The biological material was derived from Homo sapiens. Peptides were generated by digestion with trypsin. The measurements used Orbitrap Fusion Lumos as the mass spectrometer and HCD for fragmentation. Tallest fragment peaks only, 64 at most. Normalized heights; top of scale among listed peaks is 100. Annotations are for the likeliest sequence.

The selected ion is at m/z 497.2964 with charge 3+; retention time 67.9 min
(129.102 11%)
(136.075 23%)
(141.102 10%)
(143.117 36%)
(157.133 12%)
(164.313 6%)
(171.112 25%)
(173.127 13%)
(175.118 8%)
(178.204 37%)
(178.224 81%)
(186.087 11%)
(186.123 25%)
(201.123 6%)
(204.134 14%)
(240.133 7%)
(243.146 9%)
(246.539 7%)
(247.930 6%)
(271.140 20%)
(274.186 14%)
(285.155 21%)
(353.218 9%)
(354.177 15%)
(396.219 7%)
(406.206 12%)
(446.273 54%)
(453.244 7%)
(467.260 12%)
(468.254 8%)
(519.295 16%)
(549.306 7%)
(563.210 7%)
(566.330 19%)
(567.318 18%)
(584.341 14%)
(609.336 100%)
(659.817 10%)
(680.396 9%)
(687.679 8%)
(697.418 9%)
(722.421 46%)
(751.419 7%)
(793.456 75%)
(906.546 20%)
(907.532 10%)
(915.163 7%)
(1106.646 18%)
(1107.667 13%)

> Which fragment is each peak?
204.134 -> y2 +GK, 446.273 -> y3 +K(gg), 609.336 -> y4 +Y, 722.421 -> y5 +L, 793.456 -> y6 +A, 906.546 -> y7 +L, 1106.646 -> y9 +SL, 171.112 -> b2 +VA, 285.155 -> b3 +N, 584.341 -> b6 +VSL, 697.418 -> b7 +L, 129.102 -> y1-18, 186.123 -> y2-18, 453.244 -> b5-18, 566.330 -> b6-18, 567.318 -> b6-17, 680.396 -> b7-17, 143.117 -> a2, 173.127 -> internal SL-28, 186.087 -> internal AN, 201.123 -> internal SL, 406.206 -> internal YK(gg), 519.295 -> internal LYK(gg), 136.075 -> imm(Y)

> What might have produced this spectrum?
VANVSLLALYK(gg)GK
Reliability: confident, 99%

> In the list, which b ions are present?
b2, b3, b6 and b7.

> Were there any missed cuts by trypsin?
Zero missed sites.

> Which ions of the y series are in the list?
y2, y3, y4, y5, y6, y7 and y9.